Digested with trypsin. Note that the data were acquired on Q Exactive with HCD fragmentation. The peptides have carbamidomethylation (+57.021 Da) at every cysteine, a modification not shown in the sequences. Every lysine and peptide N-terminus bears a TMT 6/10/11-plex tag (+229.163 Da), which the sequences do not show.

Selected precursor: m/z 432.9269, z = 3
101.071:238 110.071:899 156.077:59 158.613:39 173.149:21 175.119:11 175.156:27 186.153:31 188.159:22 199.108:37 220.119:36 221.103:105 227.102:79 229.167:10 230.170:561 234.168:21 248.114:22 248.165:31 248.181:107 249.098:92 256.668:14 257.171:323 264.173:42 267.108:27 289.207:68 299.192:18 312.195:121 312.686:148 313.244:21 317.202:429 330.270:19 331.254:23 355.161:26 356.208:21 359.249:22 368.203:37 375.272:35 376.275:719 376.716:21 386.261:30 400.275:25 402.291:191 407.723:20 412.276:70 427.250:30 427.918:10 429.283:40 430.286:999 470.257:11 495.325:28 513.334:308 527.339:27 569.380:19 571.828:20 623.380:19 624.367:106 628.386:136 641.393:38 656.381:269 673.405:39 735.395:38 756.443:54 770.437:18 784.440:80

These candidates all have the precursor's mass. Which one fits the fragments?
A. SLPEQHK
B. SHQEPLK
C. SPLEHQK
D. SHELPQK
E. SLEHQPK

Candidate A, SLPEQHK. b and y ions that find a matching peak: 10 for A, 2 for B, 6 for C, 2 for D and 3 for E.

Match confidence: 99%
Fragment matches: b2 = 430.286, imm H = 110.071, y1 = 376.275, cleaved tag = 230.170, b1 = 317.202, y2²⁺ = 257.171, y2 = 513.334, b4 = 656.381, imm Q = 101.071, a2 = 402.291, y3-NH3²⁺ = 312.686, a4 = 628.386, y3-NH3 = 624.367, b5 = 784.440, internal PE = 227.102, b2-H2O = 412.276, a1 = 289.207, a5 = 756.443, y3 = 641.393, internal PE-CO = 199.108, parent-NH3³⁺ = 427.250, y2-H2O = 495.325, b3 = 527.339, internal PEQ = 355.161, y1-NH3 = 359.249, y4-H2O²⁺ = 376.716, y3-H2O = 623.380, y4 = 770.437